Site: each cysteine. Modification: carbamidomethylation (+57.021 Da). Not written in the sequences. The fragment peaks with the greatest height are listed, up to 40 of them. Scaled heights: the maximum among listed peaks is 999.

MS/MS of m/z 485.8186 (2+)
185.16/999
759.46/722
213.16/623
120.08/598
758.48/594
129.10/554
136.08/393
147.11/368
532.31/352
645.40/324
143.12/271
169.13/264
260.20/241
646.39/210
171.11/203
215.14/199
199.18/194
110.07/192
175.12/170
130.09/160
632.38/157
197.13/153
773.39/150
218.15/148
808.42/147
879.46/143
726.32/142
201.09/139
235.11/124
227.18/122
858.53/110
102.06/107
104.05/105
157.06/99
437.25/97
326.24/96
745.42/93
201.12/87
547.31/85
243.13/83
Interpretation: VLLLGSGALK
Certainty: tentative
Competing matches: VLILGSGALK, tentative
Peak assignments (best match):
147.11	y1
260.20	y2
532.31	y6
645.40	y7
758.48	y8
213.16	b2
326.24	b3
129.10	y1-H2O
130.09	y1-NH3
185.16	a2

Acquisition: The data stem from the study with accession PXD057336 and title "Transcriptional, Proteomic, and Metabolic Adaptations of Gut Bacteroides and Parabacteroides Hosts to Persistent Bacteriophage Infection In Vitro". The protease used was trypsin. Precursors were fragmented using HCD; instrument: Orbitrap Exploris 480.